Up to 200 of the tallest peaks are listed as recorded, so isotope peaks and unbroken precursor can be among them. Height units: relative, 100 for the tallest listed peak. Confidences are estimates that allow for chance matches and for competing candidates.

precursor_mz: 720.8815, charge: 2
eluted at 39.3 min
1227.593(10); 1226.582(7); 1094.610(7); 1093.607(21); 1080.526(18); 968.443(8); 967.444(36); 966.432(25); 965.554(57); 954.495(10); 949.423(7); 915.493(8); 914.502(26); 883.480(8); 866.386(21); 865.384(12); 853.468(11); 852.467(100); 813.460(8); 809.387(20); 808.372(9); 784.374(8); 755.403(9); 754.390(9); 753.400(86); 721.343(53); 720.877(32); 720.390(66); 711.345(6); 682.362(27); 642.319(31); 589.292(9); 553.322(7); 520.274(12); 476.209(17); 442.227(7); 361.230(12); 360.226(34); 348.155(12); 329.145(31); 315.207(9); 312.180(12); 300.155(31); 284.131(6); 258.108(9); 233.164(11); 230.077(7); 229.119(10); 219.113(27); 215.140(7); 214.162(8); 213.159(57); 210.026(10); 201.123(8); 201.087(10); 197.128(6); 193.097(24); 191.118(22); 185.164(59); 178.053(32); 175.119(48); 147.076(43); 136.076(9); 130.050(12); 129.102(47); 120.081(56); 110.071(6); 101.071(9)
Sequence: FAEQLVAEQLHR [99%]
Mods: none
Elemental formula: C64H101N19O19
Calculated mass: 1439.7521 Da
Explained intensity: 40%
Bond coverage: 9 of 11
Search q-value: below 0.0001
Protein: Adenosine kinase (RAM_11155, A0A9R0U7K0)
Taxon: Amycolatopsis mediterranei
Identified fragments: 175.119 -> y1; 312.180 -> y2; 553.322 -> y4; 682.362 -> y5; 753.400 -> y6; 852.467 -> y7; 965.554 -> y8; 1093.607 -> y9; 219.113 -> b2; 348.155 -> b3; 476.209 -> b4; 589.292 -> b5; 191.118 -> a2; 300.155 -> VAE internal; 329.145 -> AEQ internal; 442.227 -> AEQL internal; 101.071 -> imm(Q); 110.071 -> imm(H); 120.081 -> imm(F); 853.468 -> y7 M+1; 1094.610 -> y9 M+1
Probable co-eluting peptide: LVFLTGPGHGGQGAQ/2 at m/z 719.87, with 147.076 -> y1; 213.159 -> b2; 360.226 -> b3; 808.372 -> y9; 966.432 -> y11; 1226.582 -> y13

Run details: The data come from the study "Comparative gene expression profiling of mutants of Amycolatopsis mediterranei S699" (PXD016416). The sample was obtained from Amycolatopsis mediterranei S699. Sample details: material: cells. The protease here was trypsin. The mass spectrometer was Q Exactive.